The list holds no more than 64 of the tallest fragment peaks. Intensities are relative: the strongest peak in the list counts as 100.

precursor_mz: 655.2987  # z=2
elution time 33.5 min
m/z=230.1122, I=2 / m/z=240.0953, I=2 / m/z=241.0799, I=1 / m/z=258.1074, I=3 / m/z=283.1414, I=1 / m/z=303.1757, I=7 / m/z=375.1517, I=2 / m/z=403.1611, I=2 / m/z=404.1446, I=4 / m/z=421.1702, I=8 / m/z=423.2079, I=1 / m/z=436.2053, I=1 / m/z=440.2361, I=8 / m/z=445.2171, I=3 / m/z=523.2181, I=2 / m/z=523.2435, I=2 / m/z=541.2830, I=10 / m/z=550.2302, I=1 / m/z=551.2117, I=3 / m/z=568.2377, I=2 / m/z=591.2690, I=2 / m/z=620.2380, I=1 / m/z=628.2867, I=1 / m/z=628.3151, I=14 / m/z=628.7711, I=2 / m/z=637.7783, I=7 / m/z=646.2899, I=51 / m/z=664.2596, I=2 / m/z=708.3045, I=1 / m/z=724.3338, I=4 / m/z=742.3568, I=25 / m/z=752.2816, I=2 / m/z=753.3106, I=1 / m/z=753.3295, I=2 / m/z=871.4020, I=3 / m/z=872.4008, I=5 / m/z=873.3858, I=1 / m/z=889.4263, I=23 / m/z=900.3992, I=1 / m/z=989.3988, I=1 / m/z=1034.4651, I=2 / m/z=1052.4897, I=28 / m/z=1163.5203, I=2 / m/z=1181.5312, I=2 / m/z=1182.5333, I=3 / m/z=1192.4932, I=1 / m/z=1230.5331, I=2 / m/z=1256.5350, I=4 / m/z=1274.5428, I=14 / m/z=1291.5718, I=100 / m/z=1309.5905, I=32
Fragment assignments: 303.1757: y(3) +GAR; 440.2361: y(4) +H; 541.2830: y(5) +T; 628.3151: y(6) +S; 742.3568: y(7) +N; 889.4263: y(8) +F; 445.2171: y(8)++; 1052.4897: y(9) +Y; 1181.5312: y(10) +E; 591.2690: y(10)++; 258.1074: b(2) +QE; 421.1702: b(3) +Y; 568.2377: b(4) +F; 423.2079: y(4)-NH3; 872.4008: y(8)-NH3; 1163.5203: y(10)-H2O; 240.0953: b(2)-H2O; 241.0799: b(2)-NH3; 403.1611: b(3)-H2O; 404.1446: b(3)-NH3; 550.2302: b(4)-H2O; 551.2117: b(4)-NH3; 752.2816: b(6)-NH3; 230.1122: a(2); 646.2899: parent-H2O++; 1309.5905: parent
Top hit: QEYFNSTHGAR, probability 0.99
Modified residues: none; Chemical formula: C56H80N18O19; Calculated mass: 1308.5847 Da; Matched intensity: 60%; Taxon: Caulobacter vibrioides; Order taken from the database: G9-R11

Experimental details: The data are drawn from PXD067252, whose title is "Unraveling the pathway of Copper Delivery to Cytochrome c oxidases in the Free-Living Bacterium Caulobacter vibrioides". Origin (species): Caulobacter vibrioides NA1000. Recorded for this sample: strain: NA1000; material: whole cells. Enzymatic digestion was performed using trypsin. Spectra were acquired on timsTOF Pro.